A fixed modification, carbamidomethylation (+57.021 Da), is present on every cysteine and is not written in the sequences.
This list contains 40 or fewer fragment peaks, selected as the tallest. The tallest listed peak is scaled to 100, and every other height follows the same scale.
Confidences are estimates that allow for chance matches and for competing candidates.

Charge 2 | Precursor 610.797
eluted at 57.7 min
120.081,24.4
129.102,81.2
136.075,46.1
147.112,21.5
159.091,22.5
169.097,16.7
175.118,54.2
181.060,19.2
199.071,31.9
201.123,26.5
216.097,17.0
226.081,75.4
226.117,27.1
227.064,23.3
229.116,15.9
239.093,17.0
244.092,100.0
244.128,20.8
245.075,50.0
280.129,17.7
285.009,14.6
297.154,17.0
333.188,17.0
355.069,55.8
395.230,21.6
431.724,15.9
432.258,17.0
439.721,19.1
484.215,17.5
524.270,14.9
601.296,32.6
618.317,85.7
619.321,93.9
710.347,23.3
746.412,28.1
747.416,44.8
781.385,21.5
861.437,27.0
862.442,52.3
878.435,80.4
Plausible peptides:
1) ENVPAWETFK, very strong, 99%
Formula: C57H81N13O17
Calculated mass: 1219.5873 Da
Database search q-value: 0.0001
From protein: RNA helicase aquarius (Aqr, Q8CFQ3)
Species: Mus musculus
Neutral mass: 1219.579 Da
Order not fixed by the main ion series: E1-N2, T8-F9
Annotated peaks: b2 (244.092), y1-H2O (129.102), y7 (878.435), b2-H2O (226.081), immonium F (120.081), b2-NH3 (227.064), y5 (710.347), immonium W (159.091), y3 (395.230), y1 (147.112), y6 (781.385), y7++ (439.721), PAWE internal (484.215), a2 (216.097), y4 (524.270)

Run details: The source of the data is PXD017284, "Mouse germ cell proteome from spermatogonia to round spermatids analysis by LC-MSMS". Source organism: Mus musculus. Sample conditions: material: male germ cells; fraction: fraction 1. Proteolysis was carried out with trypsin. Instrument used: Q Exactive HF. Fragmentation used: HCD.